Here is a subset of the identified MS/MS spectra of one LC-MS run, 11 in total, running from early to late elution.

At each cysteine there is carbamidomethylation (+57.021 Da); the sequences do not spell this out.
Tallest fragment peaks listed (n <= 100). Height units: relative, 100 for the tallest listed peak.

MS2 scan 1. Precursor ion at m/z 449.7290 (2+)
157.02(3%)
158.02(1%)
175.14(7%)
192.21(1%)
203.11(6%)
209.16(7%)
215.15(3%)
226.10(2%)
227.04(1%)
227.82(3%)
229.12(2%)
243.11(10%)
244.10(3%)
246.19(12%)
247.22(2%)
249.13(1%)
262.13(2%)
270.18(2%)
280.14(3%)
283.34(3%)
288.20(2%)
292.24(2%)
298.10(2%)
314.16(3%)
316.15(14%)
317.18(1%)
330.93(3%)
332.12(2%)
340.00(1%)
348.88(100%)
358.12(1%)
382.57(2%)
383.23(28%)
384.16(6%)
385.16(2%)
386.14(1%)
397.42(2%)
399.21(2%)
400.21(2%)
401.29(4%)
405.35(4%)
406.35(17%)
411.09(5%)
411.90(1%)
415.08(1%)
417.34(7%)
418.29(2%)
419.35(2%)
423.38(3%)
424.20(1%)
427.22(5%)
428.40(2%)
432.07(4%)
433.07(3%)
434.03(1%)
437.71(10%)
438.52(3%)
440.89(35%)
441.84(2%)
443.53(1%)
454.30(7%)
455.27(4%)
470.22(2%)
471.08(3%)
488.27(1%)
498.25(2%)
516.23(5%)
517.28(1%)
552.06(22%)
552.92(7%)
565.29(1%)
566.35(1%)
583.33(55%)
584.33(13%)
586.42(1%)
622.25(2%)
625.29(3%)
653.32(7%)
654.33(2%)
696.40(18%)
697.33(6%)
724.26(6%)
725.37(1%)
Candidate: SDLEAHAR [99%]
Elemental formula: C36H59N13O14
Theoretical neutral mass: 897.4304 Da
Intensity explained: 66%
Ion assignments: y6 2+ = 348.88; y5 = 583.33; parent-H2O 2+ = 440.89; y3 = 383.23; y6 = 696.40; y7 2+ = 406.35; b3 = 316.15; y5 M+1 = 584.33; y2 = 246.19; y4 = 454.30; b6 = 653.32; b7 = 724.26; y3 M+1 = 384.16; y6 M+1 = 697.33; b2 = 203.11; b4-H2O = 427.22; b5 = 516.23; a6 = 625.29; b5-H2O = 498.25; b6 M+1 = 654.33; b4-H2O M+1 = 428.40; b7 M+1 = 725.37; b5 M+1 = 517.28

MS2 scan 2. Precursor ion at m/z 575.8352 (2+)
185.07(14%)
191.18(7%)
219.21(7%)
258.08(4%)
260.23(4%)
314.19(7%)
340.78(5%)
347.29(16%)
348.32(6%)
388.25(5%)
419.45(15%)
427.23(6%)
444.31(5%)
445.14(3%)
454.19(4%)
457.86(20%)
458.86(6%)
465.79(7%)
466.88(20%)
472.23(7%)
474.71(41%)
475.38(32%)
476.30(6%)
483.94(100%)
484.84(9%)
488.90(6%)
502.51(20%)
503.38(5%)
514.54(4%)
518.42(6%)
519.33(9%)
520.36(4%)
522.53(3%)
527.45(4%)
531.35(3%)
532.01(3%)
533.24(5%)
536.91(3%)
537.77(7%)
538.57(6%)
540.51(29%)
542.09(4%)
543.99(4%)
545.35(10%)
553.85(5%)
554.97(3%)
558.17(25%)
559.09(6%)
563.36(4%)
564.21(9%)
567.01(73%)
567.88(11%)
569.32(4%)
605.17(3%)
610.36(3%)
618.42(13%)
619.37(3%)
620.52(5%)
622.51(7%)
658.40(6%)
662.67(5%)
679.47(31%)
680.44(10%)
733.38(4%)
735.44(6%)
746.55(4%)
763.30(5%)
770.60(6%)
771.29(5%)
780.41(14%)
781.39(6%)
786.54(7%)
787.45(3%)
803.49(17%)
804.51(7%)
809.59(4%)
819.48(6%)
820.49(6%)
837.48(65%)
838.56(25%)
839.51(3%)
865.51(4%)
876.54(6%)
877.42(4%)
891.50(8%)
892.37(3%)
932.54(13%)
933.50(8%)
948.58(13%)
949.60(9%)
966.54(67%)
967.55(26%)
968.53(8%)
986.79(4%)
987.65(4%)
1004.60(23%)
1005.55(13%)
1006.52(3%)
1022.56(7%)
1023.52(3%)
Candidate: AIEGTGFKSLK [99%]
Elemental formula: C52H87N13O16
Theoretical neutral mass: 1149.6394 Da
Intensity explained: 58%
Ion assignments: y9 2+ = 483.94; parent-H2O 2+ = 567.01; y9 = 966.54; y8 = 837.48; y4 = 475.38; y6 = 679.47; y10 2+ = 540.51; y9 M+1 = 967.55; y8 M+1 = 838.56; b10 = 1004.60; y3 = 347.29; y8 2+ = 419.45; y7 = 780.41; b2 = 185.07; b10 M+1 = 1005.55; y9-H2O = 948.58; y6 M+1 = 680.44; y9-H2O M+1 = 949.60; b9 = 891.50; b5 = 472.23; b8-H2O = 786.54; b3 = 314.19; y5 = 622.51; b7-H2O = 658.40; y8-NH3 = 820.49; y4 M+1 = 476.30; y7 M+1 = 781.39; y8-H2O = 819.48; a5 = 444.31; b5-H2O = 454.19; y2 = 260.23; b9 M+1 = 892.37

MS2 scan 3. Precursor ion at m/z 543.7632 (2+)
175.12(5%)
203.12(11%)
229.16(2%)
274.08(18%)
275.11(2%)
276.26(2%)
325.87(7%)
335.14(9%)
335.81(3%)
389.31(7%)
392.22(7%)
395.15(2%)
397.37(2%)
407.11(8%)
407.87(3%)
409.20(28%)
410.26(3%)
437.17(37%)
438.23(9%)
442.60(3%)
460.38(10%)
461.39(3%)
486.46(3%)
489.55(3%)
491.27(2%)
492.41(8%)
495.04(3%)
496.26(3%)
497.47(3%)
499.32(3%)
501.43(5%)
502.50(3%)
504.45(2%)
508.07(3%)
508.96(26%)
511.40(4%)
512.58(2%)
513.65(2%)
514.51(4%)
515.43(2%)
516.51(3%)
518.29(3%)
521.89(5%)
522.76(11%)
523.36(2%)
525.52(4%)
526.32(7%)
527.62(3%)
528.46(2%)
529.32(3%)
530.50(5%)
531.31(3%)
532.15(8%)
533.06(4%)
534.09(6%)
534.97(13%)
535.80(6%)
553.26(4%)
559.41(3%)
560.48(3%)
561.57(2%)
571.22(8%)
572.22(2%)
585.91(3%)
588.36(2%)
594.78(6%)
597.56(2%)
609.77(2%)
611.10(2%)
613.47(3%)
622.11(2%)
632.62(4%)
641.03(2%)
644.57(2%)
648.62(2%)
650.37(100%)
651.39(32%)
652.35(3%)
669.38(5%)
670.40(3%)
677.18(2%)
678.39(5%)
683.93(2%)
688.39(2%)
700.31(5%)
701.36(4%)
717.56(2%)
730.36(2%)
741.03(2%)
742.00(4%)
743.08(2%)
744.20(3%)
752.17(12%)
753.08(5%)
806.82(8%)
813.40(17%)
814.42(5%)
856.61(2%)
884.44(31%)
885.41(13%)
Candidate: AMAYPASGYR [99%]
Elemental formula: C48H71N13O14S
Theoretical neutral mass: 1085.4964 Da
Intensity explained: 47%
Ion assignments: y6 = 650.37; b4 = 437.17; y6 M+1 = 651.39; y8 = 884.44; a4 = 409.20; b3 = 274.08; y7 = 813.40; parent-H2O 2+ = 534.97; y8 M+1 = 885.41; b2 = 203.12; b4 M+1 = 438.23; y7 M+1 = 814.42; y5 = 553.26; y3 = 395.15

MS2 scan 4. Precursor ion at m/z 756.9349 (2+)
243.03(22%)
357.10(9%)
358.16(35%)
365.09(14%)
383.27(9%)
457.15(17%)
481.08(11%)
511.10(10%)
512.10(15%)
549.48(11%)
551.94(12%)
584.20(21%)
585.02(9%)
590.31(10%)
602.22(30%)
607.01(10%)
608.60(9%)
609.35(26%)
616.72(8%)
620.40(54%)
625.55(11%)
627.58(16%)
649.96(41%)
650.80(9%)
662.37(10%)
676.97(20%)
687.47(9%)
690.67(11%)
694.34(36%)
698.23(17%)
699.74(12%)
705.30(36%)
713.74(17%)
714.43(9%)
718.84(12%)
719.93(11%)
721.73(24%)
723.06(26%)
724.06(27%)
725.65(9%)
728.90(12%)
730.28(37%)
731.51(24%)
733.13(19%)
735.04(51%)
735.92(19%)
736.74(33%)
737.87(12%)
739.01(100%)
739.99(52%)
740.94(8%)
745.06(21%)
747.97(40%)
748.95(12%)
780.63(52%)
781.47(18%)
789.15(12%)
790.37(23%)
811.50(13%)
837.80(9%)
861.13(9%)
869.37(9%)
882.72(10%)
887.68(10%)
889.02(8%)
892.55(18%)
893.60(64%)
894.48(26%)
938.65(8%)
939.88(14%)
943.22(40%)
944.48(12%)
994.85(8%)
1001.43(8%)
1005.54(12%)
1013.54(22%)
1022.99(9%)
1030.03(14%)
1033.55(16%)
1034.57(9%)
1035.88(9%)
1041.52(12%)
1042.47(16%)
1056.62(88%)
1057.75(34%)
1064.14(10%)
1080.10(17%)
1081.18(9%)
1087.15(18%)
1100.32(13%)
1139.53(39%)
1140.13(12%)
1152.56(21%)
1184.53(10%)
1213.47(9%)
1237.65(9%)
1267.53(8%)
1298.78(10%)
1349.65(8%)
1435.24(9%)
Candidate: TINKYLGSQYVVK [99%]
Elemental formula: C70H113N17O20
Theoretical neutral mass: 1511.8348 Da
Intensity explained: 25%
Ion assignments: y9 = 1056.62; y8 = 893.60; b5 = 620.40; y7 = 780.63; y11 2+ = 649.96; parent-H2O 2+ = 747.97; y9 M+1 = 1057.75; y8 M+1 = 894.48; b7 = 790.37; y7 M+1 = 781.47; b4 = 457.15; b9 = 1005.54; y10 = 1184.53; y11 = 1298.78; b11 = 1267.53

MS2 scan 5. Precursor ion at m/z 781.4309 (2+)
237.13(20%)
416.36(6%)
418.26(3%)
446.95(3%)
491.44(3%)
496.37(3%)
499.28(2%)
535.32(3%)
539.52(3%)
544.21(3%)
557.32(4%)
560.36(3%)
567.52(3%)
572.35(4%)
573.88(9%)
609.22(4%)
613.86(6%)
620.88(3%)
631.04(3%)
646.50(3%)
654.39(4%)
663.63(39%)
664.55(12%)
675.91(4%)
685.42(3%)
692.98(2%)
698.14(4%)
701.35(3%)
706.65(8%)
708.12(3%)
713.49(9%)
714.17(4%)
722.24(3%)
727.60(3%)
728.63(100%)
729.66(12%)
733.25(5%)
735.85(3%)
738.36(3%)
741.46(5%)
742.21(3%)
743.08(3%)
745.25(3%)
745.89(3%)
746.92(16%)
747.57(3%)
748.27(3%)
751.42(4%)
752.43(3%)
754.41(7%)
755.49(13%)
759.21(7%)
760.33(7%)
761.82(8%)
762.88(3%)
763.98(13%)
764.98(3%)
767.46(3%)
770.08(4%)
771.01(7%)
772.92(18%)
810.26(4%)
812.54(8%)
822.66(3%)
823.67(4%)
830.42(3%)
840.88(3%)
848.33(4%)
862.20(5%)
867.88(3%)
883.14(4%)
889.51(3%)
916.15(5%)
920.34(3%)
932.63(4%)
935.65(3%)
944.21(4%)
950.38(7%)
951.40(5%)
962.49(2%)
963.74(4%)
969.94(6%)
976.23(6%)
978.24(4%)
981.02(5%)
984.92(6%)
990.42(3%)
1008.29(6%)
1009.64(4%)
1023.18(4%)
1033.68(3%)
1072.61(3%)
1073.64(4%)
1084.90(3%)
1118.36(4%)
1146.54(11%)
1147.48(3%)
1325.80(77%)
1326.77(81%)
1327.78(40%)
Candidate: HVPGVELEEGVLQR [90%]
Elemental formula: C68H112N20O22
Theoretical neutral mass: 1560.8260 Da
Intensity explained: 33%
Ion assignments: y12 M+1 = 1326.77; y12 = 1325.80; y12 2+ = 663.63; b2 = 237.13; b11 = 1146.54; b11 2+ = 573.88; y3 = 416.36; y5 = 572.35; b9 = 990.42; y7 = 830.42; y9 = 1072.61; y6 = 701.35; b11 M+1 = 1147.48

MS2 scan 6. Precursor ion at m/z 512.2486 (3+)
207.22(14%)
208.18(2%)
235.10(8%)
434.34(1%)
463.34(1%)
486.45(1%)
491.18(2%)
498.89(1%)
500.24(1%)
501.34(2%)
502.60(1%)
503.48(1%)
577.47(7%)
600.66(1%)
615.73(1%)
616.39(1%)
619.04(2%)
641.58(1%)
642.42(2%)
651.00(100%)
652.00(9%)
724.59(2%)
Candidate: SFFDLEKM[Oxidation]ESASK [99%]
Elemental formula: C67H103N15O24S
Theoretical neutral mass: 1533.7021 Da
Intensity explained: 81%
Ion assignments: y11 2+ = 651.00; a2 = 207.22; b2 = 235.10; y10 2+ = 577.47; y12 2+ = 724.59

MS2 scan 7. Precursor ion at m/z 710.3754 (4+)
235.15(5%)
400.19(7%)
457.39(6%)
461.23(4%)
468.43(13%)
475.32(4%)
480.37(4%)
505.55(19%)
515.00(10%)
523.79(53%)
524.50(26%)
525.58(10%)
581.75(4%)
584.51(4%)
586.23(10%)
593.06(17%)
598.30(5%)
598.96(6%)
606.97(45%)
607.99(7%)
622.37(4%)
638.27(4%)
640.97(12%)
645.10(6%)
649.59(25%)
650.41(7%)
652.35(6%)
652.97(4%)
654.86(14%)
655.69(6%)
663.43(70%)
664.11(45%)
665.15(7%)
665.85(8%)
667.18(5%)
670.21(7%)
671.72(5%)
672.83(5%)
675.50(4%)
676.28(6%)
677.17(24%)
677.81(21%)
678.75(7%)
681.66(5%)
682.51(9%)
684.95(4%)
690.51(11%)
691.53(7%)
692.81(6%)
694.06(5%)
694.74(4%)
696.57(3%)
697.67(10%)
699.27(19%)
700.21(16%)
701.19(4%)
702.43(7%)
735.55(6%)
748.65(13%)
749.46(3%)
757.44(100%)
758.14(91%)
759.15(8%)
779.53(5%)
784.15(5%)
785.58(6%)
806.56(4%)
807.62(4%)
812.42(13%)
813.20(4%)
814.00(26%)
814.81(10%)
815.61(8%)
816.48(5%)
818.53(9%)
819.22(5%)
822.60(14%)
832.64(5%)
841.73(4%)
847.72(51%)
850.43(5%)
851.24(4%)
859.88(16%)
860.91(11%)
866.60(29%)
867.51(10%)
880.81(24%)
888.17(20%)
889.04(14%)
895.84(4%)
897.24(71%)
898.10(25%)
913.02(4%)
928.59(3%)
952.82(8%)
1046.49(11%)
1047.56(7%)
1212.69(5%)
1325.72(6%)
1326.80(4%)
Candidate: LKDQHLAENYLPLKEPHLLADHED [99%]
Elemental formula: C127H196N34O40
Theoretical neutral mass: 2837.4348 Da
Intensity explained: 41%
Ion assignments: y13 2+ = 757.44; b15 2+ = 897.24; b11 2+ = 663.43; y9 2+ = 523.79; b10 2+ = 606.97; y22 3+ = 866.60; y14 2+ or b21 3+ = 814.00; b15-H2O 2+ = 888.17; y6 = 699.27; y13 3+ = 505.55; b8 2+ = 468.43; y7 = 812.42; y9 = 1046.49; y5 = 586.23; y4 = 515.00; y3 = 400.19; y9 M+1 = 1047.56; b11 = 1325.72; b6 = 735.55; b14 2+ = 832.64; b10 = 1212.69; b5 = 622.37; b11 M+1 = 1326.80; b7 = 806.56

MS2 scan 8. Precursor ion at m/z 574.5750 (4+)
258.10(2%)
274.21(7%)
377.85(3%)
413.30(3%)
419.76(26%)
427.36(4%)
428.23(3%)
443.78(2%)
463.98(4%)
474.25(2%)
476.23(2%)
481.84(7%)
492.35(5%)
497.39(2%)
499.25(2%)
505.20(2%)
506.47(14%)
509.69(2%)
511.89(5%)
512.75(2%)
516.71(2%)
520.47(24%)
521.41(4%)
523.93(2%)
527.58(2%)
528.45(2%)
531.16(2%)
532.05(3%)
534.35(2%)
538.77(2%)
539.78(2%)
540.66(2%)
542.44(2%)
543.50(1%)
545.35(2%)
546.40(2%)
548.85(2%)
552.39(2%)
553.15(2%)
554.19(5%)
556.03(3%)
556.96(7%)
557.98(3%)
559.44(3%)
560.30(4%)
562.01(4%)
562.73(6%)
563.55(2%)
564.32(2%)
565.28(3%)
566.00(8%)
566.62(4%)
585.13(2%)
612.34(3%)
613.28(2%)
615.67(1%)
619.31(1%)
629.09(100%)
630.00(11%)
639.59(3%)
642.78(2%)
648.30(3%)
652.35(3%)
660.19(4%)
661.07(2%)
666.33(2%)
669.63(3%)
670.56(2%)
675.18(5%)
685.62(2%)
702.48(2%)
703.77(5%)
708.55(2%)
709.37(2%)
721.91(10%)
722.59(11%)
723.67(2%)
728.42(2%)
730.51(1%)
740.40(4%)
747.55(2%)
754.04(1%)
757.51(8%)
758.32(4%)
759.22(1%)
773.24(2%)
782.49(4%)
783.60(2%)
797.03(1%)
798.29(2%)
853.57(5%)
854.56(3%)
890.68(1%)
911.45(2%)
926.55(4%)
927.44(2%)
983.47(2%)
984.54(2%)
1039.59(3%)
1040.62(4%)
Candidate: IKQEIGIAWPGSEVREIDVR [99%]
Elemental formula: C102H167N29O31
Theoretical neutral mass: 2294.2383 Da
Intensity explained: 41%
Ion assignments: y11 2+ = 629.09; y11 3+ = 419.76; b9 2+ = 520.47; y12 2+ = 721.91; y2 = 274.21; b8 = 853.57; b7 = 782.49; b5 = 612.34; b8 M+1 = 854.56; b9 = 1039.59; b5 M+1 = 613.28; b7 M+1 = 783.60

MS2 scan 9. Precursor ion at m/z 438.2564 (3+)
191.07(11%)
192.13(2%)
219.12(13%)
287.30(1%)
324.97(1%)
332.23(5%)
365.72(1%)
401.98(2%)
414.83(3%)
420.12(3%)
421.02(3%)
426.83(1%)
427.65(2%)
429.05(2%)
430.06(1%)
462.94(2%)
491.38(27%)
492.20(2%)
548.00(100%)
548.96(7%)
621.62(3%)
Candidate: AFLGELGLSLHR [90%]
Elemental formula: C60H97N17O16
Theoretical neutral mass: 1311.7299 Da
Intensity explained: 85%
Ion assignments: y10 2+ = 548.00; y9 2+ = 491.38; b2 = 219.12; a2 = 191.07; b3 = 332.23; y11 3+ = 414.83; y11 2+ = 621.62

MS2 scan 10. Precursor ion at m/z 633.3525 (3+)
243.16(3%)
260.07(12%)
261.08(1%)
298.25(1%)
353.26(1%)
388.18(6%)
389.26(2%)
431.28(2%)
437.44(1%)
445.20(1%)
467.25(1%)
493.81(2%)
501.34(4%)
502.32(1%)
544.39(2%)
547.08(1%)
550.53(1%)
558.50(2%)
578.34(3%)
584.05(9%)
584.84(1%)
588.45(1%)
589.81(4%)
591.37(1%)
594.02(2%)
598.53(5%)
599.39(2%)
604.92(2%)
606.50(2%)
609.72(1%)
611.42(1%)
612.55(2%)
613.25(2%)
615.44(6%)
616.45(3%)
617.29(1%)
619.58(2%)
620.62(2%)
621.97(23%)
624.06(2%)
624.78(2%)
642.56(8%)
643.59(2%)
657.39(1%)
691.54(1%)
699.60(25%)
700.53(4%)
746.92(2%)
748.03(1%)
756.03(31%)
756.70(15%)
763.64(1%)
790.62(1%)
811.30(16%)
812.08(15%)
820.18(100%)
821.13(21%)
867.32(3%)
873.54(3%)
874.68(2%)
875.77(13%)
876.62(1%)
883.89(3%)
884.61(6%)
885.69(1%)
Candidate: MQQLNPAEISEIIKQR [99%]
Elemental formula: C81H140N24O26S
Theoretical neutral mass: 1897.0091 Da
Intensity explained: 59%
Ion assignments: y14 2+ = 820.18; y13 2+ = 756.03; y12 2+ = 699.60; y14-H2O 2+ or y14-NH3 2+ = 811.30; b2 = 260.07; y15-H2O 3+ or y15-NH3 3+ = 584.05; y11 2+ = 642.56; b3 = 388.18; b5 = 615.44; y15 3+ = 589.81; b4 = 501.34; b2-NH3 = 243.16; y15 2+ = 883.89; y7 = 873.54; y9 2+ = 558.50; y3 = 431.28; y7 M+1 = 874.68; b4 M+1 = 502.32

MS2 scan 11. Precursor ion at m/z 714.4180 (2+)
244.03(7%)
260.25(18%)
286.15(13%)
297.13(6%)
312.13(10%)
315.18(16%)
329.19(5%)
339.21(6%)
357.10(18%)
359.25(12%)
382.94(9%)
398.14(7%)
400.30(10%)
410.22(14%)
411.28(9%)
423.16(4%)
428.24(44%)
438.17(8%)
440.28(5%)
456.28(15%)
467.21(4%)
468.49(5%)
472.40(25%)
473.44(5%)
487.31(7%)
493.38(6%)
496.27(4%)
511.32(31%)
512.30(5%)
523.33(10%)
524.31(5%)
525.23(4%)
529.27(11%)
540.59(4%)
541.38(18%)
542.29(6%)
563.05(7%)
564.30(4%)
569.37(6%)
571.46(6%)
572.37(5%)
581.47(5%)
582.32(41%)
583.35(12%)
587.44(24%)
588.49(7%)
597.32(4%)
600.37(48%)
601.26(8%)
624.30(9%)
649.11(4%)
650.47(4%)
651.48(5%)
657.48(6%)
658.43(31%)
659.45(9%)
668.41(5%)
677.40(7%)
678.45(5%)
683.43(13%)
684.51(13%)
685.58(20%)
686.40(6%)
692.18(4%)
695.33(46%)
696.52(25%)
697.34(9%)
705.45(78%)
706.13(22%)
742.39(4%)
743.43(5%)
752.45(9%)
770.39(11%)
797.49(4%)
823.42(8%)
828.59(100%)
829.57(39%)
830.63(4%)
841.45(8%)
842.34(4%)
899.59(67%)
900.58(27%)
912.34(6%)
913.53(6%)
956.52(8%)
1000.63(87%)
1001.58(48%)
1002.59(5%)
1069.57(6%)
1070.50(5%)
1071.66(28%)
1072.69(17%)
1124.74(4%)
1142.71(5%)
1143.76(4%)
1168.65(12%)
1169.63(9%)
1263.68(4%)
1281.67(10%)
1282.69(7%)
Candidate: IGDAATALGADLVLK [99%]
Elemental formula: C63H110N16O21
Theoretical neutral mass: 1426.8031 Da
Intensity explained: 75%
Ion assignments: y8 = 828.59; y10 = 1000.63; parent-H2O 2+ = 705.45; y9 = 899.59; b7 = 600.37; y10 M+1 = 1001.58; b8-H2O = 695.33; b5 = 428.24; b7-H2O = 582.32; y8 M+1 = 829.57; y6 = 658.43; b6-H2O = 511.32; y11 = 1071.66; y9 M+1 = 900.58; b8-H2O M+1 = 696.52; y4 = 472.40; y5 = 587.44; b4 = 357.10; y2 = 260.25; y11 M+1 = 1072.69; b5-H2O = 410.22; b3 = 286.15; b7-H2O M+1 = 583.35; y3 = 359.25; b13 = 1168.65; b9 = 770.39; b6 = 529.27; a5 = 400.30; b14 = 1281.67; b13 M+1 = 1169.63; b9-H2O = 752.45; y6 M+1 = 659.45; b11 = 956.52; b10 = 841.45; b7 M+1 = 601.26; b10-H2O = 823.42; b14 M+1 = 1282.69; y5 M+1 = 588.49; b12 = 1069.57; b4-H2O = 339.21; y5-H2O = 569.37; a4 = 329.19; b12 M+1 = 1070.50; y4 M+1 = 473.44; y12 = 1142.71; b10 M+1 = 842.34; y12-H2O = 1124.74; a9 = 742.39; b14-H2O = 1263.68; y12 M+1 = 1143.76

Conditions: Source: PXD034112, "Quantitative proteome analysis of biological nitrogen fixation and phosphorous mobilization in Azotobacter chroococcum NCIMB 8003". The digestion used trypsin. The instrument in this experiment was Orbitrap Fusion; ions were fragmented by CID. Low-resolution MS/MS; allow 0.5 m/z on fragment masses.